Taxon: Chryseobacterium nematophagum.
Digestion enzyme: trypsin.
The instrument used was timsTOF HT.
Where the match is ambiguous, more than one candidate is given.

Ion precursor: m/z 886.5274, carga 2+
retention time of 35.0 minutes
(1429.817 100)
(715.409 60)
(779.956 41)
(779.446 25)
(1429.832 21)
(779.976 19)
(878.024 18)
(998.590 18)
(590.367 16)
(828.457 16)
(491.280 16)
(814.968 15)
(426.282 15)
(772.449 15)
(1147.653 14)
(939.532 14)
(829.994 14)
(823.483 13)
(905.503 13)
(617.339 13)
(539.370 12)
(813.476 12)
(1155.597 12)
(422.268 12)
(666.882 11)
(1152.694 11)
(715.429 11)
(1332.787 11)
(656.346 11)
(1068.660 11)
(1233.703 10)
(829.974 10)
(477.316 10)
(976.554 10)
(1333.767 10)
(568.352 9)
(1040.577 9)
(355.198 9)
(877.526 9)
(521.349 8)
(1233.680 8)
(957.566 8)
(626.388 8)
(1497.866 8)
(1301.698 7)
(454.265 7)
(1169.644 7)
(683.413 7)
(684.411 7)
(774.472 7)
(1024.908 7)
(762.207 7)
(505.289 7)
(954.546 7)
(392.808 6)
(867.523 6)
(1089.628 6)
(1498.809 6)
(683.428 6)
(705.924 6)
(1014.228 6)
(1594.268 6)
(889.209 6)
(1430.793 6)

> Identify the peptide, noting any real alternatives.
{"ITKPVSGIAMGLITDKK": "99%"}

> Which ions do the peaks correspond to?
422.268: b4-H2O; 454.265: int. PVSGI; 491.280: y4; 521.349: b5-H2O; 617.339: y12 2+; 626.388: b6; 666.882: y13 2+; 683.413: b7; 715.409: y14 2+; 774.472: y7; 779.446: y15 2+; 813.476: b16 2+; 829.974: y16 2+; 867.523: b9; 877.526: precursor-H2O 2+; 878.024: precursor-NH3 2+; 905.503: y8; 976.554: y9; 998.590: b10; 1089.628: y10; 1233.680: y12; 1429.817: y14

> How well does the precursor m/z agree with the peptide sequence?
The computed m/z is 886.5211; the error is therefore +7.1 ppm.

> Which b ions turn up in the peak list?
b6, b7, b9, b10 and b16.

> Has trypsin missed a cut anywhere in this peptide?
1 found, after K16.